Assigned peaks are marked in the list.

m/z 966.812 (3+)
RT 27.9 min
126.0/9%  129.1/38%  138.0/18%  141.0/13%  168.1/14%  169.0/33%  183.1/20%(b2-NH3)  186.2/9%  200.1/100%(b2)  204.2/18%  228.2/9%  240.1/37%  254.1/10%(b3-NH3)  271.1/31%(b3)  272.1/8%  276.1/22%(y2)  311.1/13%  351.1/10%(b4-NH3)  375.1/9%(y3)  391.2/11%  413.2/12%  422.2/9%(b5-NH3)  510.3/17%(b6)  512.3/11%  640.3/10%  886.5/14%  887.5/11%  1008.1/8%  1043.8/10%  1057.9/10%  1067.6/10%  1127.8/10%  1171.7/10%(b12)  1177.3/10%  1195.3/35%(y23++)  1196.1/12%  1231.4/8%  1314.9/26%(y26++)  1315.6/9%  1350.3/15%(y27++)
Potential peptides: {"AQAPAAPADEVKPAETPAANSDQTVAVKE and a sodium ion in place of a proton (+21.982 Da), position not fixed by the fragments": "tentative"}

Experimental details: Sample from Sus scrofa domesticus. The sample: strain: Yorkshire; material: seminal plasma extracellular vesicles; extract: ultracentrifugation-isolated vesicles, urea lysis, FASP trypsin digest. Protease used: trypsin. Instrument: Orbitrap Fusion, HCD. Low-resolution MS/MS; allow 0.5 m/z on fragment masses.